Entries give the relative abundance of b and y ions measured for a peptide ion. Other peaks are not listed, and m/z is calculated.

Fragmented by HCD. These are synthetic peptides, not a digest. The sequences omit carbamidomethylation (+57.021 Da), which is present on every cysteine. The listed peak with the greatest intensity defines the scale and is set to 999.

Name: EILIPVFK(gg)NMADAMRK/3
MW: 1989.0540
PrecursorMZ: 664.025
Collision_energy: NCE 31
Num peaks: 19
147.113 20 y1
243.134 140 b2
303.214 10 y2
356.218 140 b3
469.302 10 b4
505.292 50 y4
589.792 20 y9²⁺
620.318 30 y5
663.326 110 y10²⁺
691.356 30 y6
712.860 40 y11²⁺
761.387 999 y12²⁺
817.929 80 y13²⁺
822.396 20 y7
874.471 80 y14²⁺
936.439 50 y8
1178.577 20 y9
1325.645 20 y10
1521.766 10 y12

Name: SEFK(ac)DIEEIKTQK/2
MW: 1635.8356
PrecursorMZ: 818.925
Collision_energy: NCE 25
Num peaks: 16
147.113 110 y1
217.082 130 b2
376.219 230 y3
504.314 380 y4
534.256 70 b4
617.398 140 y5
637.354 110 y10²⁺
649.283 280 b5
710.888 999 y11²⁺
762.367 90 b6
875.483 400 y7
988.567 150 y8
1020.452 120 b8
1103.594 689 y9
1133.536 100 b9
1273.700 120 y10

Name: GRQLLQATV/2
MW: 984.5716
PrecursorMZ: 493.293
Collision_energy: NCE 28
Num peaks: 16
118.086 210 y1
214.130 30 b2
219.134 769 y2
284.682 90 b5²⁺
290.171 80 y3
342.188 50 b3
348.711 220 b6²⁺
384.230 240 b7²⁺
418.230 50 y4
434.754 240 b8²⁺
455.272 250 b4
531.314 10 y5
568.357 679 b5
696.415 949 b6
767.452 999 b7
868.500 240 b8

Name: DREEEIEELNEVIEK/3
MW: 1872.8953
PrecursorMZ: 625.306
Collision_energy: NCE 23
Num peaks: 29
147.113 160 y1
276.155 210 y2
330.135 20 b5²⁺
366.200 60 y6²⁺
386.677 100 b6²⁺
389.239 250 y3
401.178 10 b3
422.742 140 y7²⁺
451.199 220 b7²⁺
487.264 50 y8²⁺
488.308 210 y4
515.720 360 b8²⁺
530.221 70 b4
551.785 60 y9²⁺
572.262 70 b9²⁺
608.327 60 y10²⁺
617.350 220 y5
629.283 30 b10²⁺
659.263 919 b5
693.805 290 b11²⁺
731.393 999 y6
743.339 110 b12²⁺
772.347 779 b6
844.477 420 y7
901.390 480 b7
973.520 500 y8
1030.432 759 b8
1102.563 230 y9
1143.516 90 b9

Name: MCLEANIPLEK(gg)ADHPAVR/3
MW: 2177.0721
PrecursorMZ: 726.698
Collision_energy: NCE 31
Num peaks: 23
175.119 80 y1
292.078 400 b2
405.162 100 b3
442.277 200 y4
504.273 40 y8²⁺
534.205 30 b4
568.794 40 y9²⁺
579.336 210 y5
625.336 40 y10²⁺
673.862 999 y11²⁺
694.363 130 y6
730.404 150 y12²⁺
765.400 100 y7
787.426 80 y13²⁺
822.944 210 y14²⁺
832.369 50 b7
887.466 210 y15²⁺
944.008 220 y16²⁺
1007.538 60 y8
1024.023 50 y17²⁺
1136.581 60 y9
1249.665 30 y10
1346.718 330 y11

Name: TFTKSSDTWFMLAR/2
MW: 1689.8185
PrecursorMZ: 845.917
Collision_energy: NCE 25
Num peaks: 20
175.119 100 y1
246.156 50 y2
249.123 220 b2
350.171 180 b3
359.240 40 y3
478.266 50 b4
490.281 50 y4
565.298 160 b5
637.349 120 y5
671.335 460 y11²⁺
721.858 999 y12²⁺
767.357 210 b7
795.393 50 y13²⁺
823.428 190 y6
924.476 330 y7
1039.503 70 y8
1126.535 390 y9
1213.567 999 y10
1341.662 110 y11
1442.710 70 y12

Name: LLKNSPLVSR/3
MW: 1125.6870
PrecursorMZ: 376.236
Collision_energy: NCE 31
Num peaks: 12
175.119 300 y1
227.175 40 b2
262.151 320 y2
286.182 70 y5²⁺
361.219 999 y3
450.767 80 y8²⁺
469.313 60 b4
474.303 440 y4
556.345 200 b5
571.356 220 y5
658.388 130 y6
772.431 380 y7

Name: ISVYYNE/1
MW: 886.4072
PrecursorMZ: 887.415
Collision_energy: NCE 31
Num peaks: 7
148.060 44 y1
201.123 333 b2
262.103 999 y2
300.192 599 b3
425.167 355 y3
463.255 222 b4
588.230 89 y4

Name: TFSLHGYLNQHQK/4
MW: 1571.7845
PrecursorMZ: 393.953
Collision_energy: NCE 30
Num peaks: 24
147.113 240 y1
206.619 60 y3²⁺
249.123 110 b2
275.171 260 y2
327.670 110 y5²⁺
375.525 599 y9³⁺
384.212 140 y6²⁺
412.230 480 y3
413.219 160 y10³⁺
442.230 300 y11³⁺
465.743 70 y7²⁺
476.234 30 b12³⁺
491.253 140 y12³⁺
494.254 380 y8²⁺
540.289 190 y4
562.783 999 y9²⁺
619.325 110 y10²⁺
649.817 20 b11²⁺
654.332 579 y5
662.841 200 y11²⁺
767.416 240 y6
806.383 30 b7
930.479 100 y7
987.501 340 y8

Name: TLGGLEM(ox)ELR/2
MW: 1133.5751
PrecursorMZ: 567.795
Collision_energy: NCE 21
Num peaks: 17
175.119 40 y1
215.139 460 b2
272.160 70 b3
288.203 30 y2
329.182 30 b4
417.246 20 y3
442.266 50 b5
460.729 330 y8²⁺
517.271 90 y9²⁺
564.281 50 y4
571.309 20 b6
693.324 160 y5
806.408 40 y6
847.387 10 b8
863.429 90 y7
920.451 999 y8
960.471 20 b9

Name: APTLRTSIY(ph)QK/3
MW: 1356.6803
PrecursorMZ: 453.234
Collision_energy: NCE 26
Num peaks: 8
147.113 33 y1
169.097 66 b2
488.237 33 y7²⁺
518.201 49 y3
544.779 164 y8²⁺
595.302 999 y9²⁺
631.285 16 y4
643.829 508 y10²⁺

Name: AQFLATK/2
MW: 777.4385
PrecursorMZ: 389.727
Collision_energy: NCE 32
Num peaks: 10
147.113 460 y1
200.103 699 b2
216.644 20 y4²⁺
248.160 939 y2
319.198 999 y3
347.171 70 b3
432.282 390 y4
460.255 10 b4
579.350 669 y5
707.409 30 y6

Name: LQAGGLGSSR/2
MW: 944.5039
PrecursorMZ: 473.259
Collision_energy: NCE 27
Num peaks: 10
242.150 420 b2
313.187 70 b3
349.183 10 y3
406.204 110 y4
416.717 60 y9²⁺
519.289 30 y5
576.310 50 y6
633.331 250 y7
704.369 999 y8
832.427 30 y9

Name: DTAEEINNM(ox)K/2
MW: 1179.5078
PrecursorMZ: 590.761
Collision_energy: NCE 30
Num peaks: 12
147.113 210 y1
217.082 869 b2
288.119 230 b3
294.148 100 y2
408.191 300 y3
417.162 280 b4
522.234 799 y4
546.204 140 b5
635.318 629 y5
764.361 999 y6
893.403 929 y7
964.440 879 y8